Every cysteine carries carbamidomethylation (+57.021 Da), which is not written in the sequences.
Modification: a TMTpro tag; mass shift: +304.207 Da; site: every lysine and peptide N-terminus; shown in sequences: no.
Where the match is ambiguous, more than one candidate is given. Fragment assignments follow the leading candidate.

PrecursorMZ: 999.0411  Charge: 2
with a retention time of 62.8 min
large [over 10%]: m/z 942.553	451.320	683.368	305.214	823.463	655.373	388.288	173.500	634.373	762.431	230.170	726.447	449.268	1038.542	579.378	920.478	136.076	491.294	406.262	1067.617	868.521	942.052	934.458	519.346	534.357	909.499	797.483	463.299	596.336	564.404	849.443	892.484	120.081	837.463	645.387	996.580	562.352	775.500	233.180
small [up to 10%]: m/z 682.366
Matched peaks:
451.320  y1 +K
579.378  y2 +Q
837.463  y4 +EE
491.294  b1 +W
934.458  b5
562.352  y2-NH3
463.299  a1
305.214  whole tag
Peptide matches:
  WAQEDLLEEQK, probability 99%
PTMs: only the fixed ones
Elemental formula: C77[13C]14H143N17[15N]4O28
Calculated mass: 1996.0763 Da
Mass error: -4.3 ppm
Share of listed intensity explained: 23%
Cleavages seen: 5 of 10
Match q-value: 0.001
Residues the ladder does not order: A2-D5

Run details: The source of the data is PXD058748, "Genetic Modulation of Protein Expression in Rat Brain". Source species: Rattus norvegicus. Experimental condition: material: whole brain. The proteins were cleaved with trypsin. Tandem mass spectra were obtained on Orbitrap Fusion by means of HCD fragmentation.